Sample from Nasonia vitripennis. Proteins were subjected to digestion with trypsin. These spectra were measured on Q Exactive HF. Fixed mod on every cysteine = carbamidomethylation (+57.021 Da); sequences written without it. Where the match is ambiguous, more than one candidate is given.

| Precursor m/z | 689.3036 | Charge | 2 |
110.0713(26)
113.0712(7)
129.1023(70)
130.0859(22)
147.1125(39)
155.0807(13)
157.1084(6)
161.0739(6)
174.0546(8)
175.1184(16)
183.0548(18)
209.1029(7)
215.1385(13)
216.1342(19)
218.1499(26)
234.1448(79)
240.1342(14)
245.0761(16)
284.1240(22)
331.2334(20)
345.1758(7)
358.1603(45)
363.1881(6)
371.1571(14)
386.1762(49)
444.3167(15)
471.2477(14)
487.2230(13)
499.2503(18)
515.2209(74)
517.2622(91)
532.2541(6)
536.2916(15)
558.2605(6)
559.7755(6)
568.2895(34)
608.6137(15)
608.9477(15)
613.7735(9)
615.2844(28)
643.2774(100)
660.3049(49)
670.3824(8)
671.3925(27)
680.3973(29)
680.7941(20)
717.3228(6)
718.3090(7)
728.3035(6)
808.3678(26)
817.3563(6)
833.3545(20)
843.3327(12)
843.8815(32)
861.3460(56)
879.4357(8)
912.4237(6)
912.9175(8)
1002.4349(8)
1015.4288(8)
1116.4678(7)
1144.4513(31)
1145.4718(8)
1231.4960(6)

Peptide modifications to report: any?
Yes: dioxidation on W6.

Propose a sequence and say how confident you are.
RNDEQW(+31.99)PGESK
ID confidence: good, 90%

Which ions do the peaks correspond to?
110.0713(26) n/a
113.0712(7) n/a
129.1023(70) y1-H2O
130.0859(22) y1-NH3
147.1125(39) y1
155.0807(13) PG internal
157.1084(6) n/a
161.0739(6) n/a
174.0546(8) n/a
175.1184(16) n/a
183.0548(18) n/a
209.1029(7) n/a
215.1385(13) n/a
216.1342(19) y2-H2O
218.1499(26) n/a
234.1448(79) y2
240.1342(14) n/a
245.0761(16) DE internal
284.1240(22) PGE internal
331.2334(20) n/a
345.1758(7) y3-H2O
358.1603(45) n/a
363.1881(6) y3
371.1571(14) PGES internal
386.1762(49) b3
444.3167(15) n/a
471.2477(14) n/a
487.2230(13) a4
499.2503(18) y5-H2O
515.2209(74) b4
517.2622(91) y5
532.2541(6) n/a
536.2916(15) n/a
558.2605(6) n/a
559.7755(6) n/a
568.2895(34) n/a
608.6137(15) n/a
608.9477(15) n/a
613.7735(9) n/a
615.2844(28) a5
643.2774(100) b5
660.3049(49) n/a
670.3824(8) n/a
671.3925(27) n/a
680.3973(29) n/a
680.7941(20) parent-NH3^2+
717.3228(6) y6-H2O
718.3090(7) y6-NH3
728.3035(6) n/a
808.3678(26) n/a
817.3563(6) n/a
833.3545(20) a6
843.3327(12) b6-H2O
843.8815(32) n/a
861.3460(56) b6
879.4357(8) n/a
912.4237(6) n/a
912.9175(8) n/a
1002.4349(8) n/a
1015.4288(8) b8
1116.4678(7) a9
1144.4513(31) b9
1145.4718(8) n/a
1231.4960(6) b10

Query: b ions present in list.
b3, b4, b5, b6, b8, b9 and b10.

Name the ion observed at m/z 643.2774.
m/z 643.2774 is due to b5, that is, the first 5 residues (RNDEQ), charge 1+.

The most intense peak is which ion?
m/z 643.2774 = b5; the first 5 residues (RNDEQ), charge 1+.

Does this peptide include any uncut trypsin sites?
Missed sites: 1, after R1.